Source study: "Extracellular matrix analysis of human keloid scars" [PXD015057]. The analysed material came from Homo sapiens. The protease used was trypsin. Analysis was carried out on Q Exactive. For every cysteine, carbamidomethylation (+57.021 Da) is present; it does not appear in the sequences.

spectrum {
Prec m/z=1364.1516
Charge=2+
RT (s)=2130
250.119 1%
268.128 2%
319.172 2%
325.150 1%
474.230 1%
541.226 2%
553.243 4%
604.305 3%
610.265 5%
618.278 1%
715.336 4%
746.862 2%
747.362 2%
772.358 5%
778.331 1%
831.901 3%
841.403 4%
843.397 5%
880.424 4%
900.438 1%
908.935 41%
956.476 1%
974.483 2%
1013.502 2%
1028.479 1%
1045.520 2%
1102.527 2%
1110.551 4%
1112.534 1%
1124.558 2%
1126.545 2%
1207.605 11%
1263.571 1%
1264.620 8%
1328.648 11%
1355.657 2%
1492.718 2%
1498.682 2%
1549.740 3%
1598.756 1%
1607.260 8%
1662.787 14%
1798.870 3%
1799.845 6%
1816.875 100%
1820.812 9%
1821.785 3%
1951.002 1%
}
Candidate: QGPSGASGERGPPGPMGPPGLAGPP(+15.99)GESGR
ID confidence: outside chance
Fragment annotation: y13 at 1207.61; y14 at 1264.62; y8 at 772.36; y9 at 843.40; y7 at 715.34; y12 at 1110.55; y17 at 1549.74; y16++ isotope at 747.36; y16 at 1492.72; y3 at 319.17; y16++ at 746.86; y11 at 1013.50; y10 at 956.48; y6 at 618.28